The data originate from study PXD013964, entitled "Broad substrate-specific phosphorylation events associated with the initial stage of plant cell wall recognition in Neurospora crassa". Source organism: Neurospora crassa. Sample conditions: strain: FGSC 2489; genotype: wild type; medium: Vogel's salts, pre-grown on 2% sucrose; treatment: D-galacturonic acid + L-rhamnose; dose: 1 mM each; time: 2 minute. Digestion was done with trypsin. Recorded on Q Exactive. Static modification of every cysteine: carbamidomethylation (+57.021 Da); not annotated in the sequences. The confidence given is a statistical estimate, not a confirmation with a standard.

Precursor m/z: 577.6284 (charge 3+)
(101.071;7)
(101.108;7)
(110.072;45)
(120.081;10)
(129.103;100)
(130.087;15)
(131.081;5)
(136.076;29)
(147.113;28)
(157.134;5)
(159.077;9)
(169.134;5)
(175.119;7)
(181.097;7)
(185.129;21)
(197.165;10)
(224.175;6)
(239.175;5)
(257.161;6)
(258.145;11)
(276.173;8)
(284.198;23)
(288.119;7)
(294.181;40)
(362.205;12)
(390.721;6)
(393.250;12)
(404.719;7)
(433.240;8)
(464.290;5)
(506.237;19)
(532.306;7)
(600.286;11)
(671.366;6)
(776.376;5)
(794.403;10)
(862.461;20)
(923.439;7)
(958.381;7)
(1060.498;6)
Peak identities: y1 +K (147.113); y3 +SQ (362.205); y4 +A (433.240); y5 +V (532.306); y7 +FD (794.403); y8 +E (923.439); y9 +H (1060.498); b7 (671.366); b8++ +H (404.719); b11++ +EFD (600.286); y1-H2O (129.103); y1-NH3 (130.087); y2-H2O (257.161); y2-NH3 (258.145); b2-H2O (224.175); a1 (101.108); internal SAE (288.119); imm(Q) (101.071); imm(H) (110.072); imm(F) (120.081)
Peptide matches: {"KLSAEAAHEFDVASQK": "probable, 90%"}
Modified residues: none | Molecular formula: C75H119N21O26 | Monoisotopic mass: 1729.8635 Da | Measured neutral mass: 1729.863 Da